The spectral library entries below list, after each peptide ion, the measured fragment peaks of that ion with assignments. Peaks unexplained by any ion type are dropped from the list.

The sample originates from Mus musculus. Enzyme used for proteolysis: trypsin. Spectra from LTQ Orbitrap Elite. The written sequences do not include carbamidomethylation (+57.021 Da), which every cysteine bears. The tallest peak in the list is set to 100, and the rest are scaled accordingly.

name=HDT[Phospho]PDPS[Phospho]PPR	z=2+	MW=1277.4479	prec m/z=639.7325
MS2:
    110.072 / 21 = H immonium
    175.119 / 10 = y1
    235.083 / 6 = b2-H2O
    253.093 / 34 = b2
    255.145 / 5 = y2-NH3
    272.172 / 11 = y2
    336.131 / 26 = b3-H3PO4
    369.225 / 39 = y3
    434.108 / 25 = b3
    535.299 / 100 = y5-H3PO4
    548.211 / 10 = b5-H3PO4
    590.743 / 49 = precursor-H3PO4++
    633.275 / 18 = y5
    646.188 / 34 = b5
    747.380 / 25 = y7-H3PO4
    812.261 / 7 = b7-H3PO4
    845.356 / 8 = y7
    1043.421 / 5 = y9-H3PO4
Confidence: very strong

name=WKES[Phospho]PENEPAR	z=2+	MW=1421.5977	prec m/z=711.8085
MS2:
    159.092 / 32 = W immonium
    175.119 / 14 = y1
    258.145 / 6 = internal-KE
    298.155 / 58 = b2-NH3
    315.182 / 24 = b2
    326.183 / 9 = y3-NH3
    343.209 / 36 = y3
    444.225 / 15 = b3
    472.252 / 12 = y4
    513.247 / 16 = b4-H3PO4
    569.780 / 15 = y10-H3PO4++
    586.295 / 19 = y5
    618.766 / 16 = y10++
    662.818 / 100 = precursor-H3PO4++
    702.802 / 8 = precursor-H2O++
    703.295 / 14 = precursor-NH3++
    812.391 / 68 = y7
    881.411 / 33 = y8-H3PO4
    1010.454 / 89 = y9-H3PO4
    1090.420 / 13 = y9-H2O
    1108.430 / 13 = y9
Confidence: very strong